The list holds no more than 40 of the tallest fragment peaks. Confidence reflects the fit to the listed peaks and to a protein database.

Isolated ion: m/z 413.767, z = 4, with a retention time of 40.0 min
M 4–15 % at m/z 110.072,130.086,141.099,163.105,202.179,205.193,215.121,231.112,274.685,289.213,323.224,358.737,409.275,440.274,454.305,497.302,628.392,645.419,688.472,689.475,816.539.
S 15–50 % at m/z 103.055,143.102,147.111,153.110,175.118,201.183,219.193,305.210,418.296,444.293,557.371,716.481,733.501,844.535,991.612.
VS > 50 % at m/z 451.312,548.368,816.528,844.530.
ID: [iTRAQ8plex]-RLAAQFIPK[iTRAQ8plex] (prob. 0.98)
PTMs: an iTRAQ 8-plex tag on the N-terminus and an iTRAQ 8-plex tag on K9
Molecular formula: C63[13C]14H130N20[15N]2O17
Theoretical neutral mass: 1651.0395 Da
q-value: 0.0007
Protein's organism: Homo sapiens
Ion assignments: 451.312 y1; 548.368 y2; 274.685 y2^2; 323.224 b3^2; 716.481 b4; 358.737 b4^2; 844.530 b5; 991.612 b6; 557.371 b2-NH3; 688.472 a4; 816.528 a5; 305.210 intact tag

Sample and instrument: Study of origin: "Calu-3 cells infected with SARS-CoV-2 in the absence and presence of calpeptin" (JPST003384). Organism(s): Homo sapiens. Protease used: trypsin. MS/MS acquired on TripleTOF 5600.